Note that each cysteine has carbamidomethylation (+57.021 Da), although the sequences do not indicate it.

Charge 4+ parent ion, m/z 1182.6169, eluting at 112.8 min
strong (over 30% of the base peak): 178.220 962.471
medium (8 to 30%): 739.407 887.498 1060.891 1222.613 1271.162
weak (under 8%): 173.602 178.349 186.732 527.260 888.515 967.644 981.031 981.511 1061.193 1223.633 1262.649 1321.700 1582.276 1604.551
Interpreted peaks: PPGFQ internal = 527.260 | y(7) = 962.471 | y(16)++ = 981.031 | y(9) = 1222.613 | y(10) = 1321.700
Rank 1: NIPPYFVALVPQEEELDDQKIQVTPPGFQLVFLPFADDK[GG]R [60%]

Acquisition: The specimen is from Homo sapiens. Conditions of this sample: strain: HEK293T; material: cells; genotype: mysterin RING finger mutant (H4014N) overexpression; extract: K-ε-GG ubiquitin remnant peptide enrichment. Digestion protease: trypsin. Which instrument and fragmentation? Orbitrap Fusion Lumos and HCD.